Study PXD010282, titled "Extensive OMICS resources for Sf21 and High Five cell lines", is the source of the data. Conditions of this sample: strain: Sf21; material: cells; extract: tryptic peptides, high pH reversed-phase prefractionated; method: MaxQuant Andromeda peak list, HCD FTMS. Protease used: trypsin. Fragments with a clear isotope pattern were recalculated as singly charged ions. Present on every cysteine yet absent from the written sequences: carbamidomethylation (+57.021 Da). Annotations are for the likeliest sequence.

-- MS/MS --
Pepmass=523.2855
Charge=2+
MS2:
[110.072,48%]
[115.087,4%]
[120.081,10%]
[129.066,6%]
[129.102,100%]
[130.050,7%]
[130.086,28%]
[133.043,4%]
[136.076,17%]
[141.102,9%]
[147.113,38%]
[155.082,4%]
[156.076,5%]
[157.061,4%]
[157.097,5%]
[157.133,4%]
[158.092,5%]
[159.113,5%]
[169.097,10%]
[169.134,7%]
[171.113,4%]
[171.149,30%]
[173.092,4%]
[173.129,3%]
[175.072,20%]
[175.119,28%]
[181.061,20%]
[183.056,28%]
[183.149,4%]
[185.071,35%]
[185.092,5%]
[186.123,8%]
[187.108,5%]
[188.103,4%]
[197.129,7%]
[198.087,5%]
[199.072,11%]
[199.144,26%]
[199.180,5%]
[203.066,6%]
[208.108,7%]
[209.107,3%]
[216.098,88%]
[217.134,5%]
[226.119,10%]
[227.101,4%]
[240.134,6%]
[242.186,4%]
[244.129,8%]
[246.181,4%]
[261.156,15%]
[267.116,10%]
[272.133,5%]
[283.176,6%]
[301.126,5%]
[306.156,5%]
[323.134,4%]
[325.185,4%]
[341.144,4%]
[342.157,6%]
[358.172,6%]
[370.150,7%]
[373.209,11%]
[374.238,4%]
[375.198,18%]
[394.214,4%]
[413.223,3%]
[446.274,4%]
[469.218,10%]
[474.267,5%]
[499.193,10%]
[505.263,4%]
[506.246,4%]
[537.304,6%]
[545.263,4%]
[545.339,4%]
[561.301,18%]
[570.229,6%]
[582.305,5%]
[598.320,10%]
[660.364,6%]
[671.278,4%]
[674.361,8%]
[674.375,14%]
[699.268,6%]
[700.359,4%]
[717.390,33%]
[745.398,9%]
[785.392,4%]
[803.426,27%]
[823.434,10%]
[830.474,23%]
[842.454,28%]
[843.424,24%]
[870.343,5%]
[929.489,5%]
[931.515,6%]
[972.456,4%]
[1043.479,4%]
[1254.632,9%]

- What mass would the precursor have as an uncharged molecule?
  Applying (m/z − 1.00728) × 2 yields 1044.556 Da.

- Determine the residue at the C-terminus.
  K (lysine).

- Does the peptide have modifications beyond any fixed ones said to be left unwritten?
  Modifications to report: none.

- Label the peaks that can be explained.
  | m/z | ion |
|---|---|
| 129.102 | y(1)-H2O |
| 216.098 | b(2) |
| 147.113 | y(1) |
| 717.390 | y(7) |
| 130.086 | y(1)-NH3 |
| 830.474 | y(8) |
| 375.198 | y(3) |
| 561.301 | y(5) |
| 261.156 | y(2) |
| 199.072 | b(2)-NH3 |
| 244.129 | y(2)-NH3 |
| 358.172 | y(3)-NH3 |
| 660.364 | y(6) |
| 474.267 | y(4) |
| 198.087 | b(2)-H2O |
| 700.359 | y(7)-NH3 |
| 188.103 | a(2) |

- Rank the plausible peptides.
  {"SQIGVSVNNK": "99%"}

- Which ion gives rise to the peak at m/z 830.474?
  It is y(8) at m/z 830.474: the last 8 residues (IGVSVNNK), charge 1+.

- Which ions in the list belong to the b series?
  b2.

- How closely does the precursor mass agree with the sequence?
  Theoretical m/z 523.2855; mass error +0.1 ppm.